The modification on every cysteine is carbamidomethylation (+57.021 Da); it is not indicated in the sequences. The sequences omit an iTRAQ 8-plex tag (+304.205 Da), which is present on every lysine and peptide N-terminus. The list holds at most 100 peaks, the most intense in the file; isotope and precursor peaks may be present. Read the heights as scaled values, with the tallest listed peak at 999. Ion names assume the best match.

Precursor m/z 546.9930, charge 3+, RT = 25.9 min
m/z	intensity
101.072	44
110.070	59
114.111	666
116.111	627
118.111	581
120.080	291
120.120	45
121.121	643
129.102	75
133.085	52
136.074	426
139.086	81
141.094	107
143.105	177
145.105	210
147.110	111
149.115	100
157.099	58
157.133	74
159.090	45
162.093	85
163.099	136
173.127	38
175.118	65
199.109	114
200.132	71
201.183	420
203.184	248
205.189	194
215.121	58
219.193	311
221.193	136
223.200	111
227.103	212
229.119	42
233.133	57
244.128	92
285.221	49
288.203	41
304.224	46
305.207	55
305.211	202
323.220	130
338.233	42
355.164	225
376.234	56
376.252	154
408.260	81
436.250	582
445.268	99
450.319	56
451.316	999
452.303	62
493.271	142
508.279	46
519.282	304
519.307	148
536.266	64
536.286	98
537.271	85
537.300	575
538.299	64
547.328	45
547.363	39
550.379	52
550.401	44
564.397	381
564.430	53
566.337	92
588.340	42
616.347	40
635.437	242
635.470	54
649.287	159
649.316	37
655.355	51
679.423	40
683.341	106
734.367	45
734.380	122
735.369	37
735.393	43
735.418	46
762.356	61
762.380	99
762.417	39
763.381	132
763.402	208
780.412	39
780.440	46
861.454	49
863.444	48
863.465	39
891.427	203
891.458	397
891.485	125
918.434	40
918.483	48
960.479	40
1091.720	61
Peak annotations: 101.072 [Q immonium], 114.111 [tag reporter], 116.111 [tag reporter], 118.111 [tag reporter], 120.120 [tag reporter], 121.121 [tag reporter], 305.211 [cleaved tag], 408.260 [a1], 436.250 [b1], 451.316 [y1], 519.282 [b2-H2O], 537.300 [b2], 538.299 [b2 13C], 564.397 [y2], 616.347 [b3-H2O], 635.437 [y3], 763.402 [b4], 891.458 [b5]
Match: MTPEQLAIK
Estimated probability: 99%
Close rivals: n/a
PTMs: only the fixed ones | Calculated mass: 1637.9636 Da | Precursor mass error: -3.9 ppm | Explained intensity: 45% | Backbone bonds with an ion: 7 of 8 | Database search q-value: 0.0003 | Protein: MPN domain-containing protein (PSMD14, A0ABI7Y6G0) | Location: 281-289 | Species: Felis catus

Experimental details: The sample was prepared from Felis catus. Digestion of the proteins employed trypsin. The mass spectrometer was TripleTOF 5600.